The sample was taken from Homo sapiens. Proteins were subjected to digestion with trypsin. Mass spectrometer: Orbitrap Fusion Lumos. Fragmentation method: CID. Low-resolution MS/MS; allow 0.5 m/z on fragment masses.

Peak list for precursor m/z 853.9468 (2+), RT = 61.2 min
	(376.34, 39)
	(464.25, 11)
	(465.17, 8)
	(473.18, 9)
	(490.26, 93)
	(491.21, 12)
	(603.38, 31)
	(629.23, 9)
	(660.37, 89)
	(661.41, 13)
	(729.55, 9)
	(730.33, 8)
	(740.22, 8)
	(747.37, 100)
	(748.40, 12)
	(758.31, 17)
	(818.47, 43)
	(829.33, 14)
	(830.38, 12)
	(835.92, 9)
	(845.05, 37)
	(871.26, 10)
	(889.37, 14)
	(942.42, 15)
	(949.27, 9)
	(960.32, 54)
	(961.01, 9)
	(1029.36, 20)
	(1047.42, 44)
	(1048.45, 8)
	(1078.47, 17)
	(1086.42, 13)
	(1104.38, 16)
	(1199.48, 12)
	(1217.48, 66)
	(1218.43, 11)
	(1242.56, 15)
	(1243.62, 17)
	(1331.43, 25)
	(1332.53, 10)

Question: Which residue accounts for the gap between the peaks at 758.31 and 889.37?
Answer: That is a gap of 131.06, so it matches methionine (M) (residue mass 131.04).

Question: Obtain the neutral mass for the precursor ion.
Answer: 1705.879 Da = 2 × (m/z − 1.00728).

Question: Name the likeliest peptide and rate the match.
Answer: SAIDLEEMASGLNK(tmt), probability 0.99

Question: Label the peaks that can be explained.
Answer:
* 376.34 = y1
* 490.26 = y2
* 603.38 = y3
* 660.37 = y4
* 747.37 = y5
* 818.47 = y6
* 1078.47 = y8
* 629.23 = b6
* 758.31 = b7
* 889.37 = b8
* 960.32 = b9
* 1047.42 = b10
* 1104.38 = b11
* 1217.48 = b12
* 1331.43 = b13
* 473.18 = y2-17
* 740.22 = b7-18
* 871.26 = b8-18
* 942.42 = b9-18
* 1029.36 = b10-18
* 1086.42 = b11-18
* 1199.48 = b12-18
* 845.05 = precursor-18^2+
* 491.21 = y2 isotope
* 661.41 = y4 isotope
* 748.40 = y5 isotope
* 1048.45 = b10 isotope
* 1218.43 = b12 isotope
* 1332.53 = b13 isotope

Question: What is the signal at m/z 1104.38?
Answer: At m/z 1104.38 the ion is b11, which denotes the first 11 residues (SAIDLEEMASG), charge 1+.

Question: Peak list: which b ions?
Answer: b6, b7, b8, b9, b10, b11, b12 and b13.

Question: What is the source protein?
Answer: Signal recognition particle subunit SRP54 (SRP54, P61011), residues 58 to 71.

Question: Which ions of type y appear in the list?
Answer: y1, y2, y3, y4, y5, y6 and y8.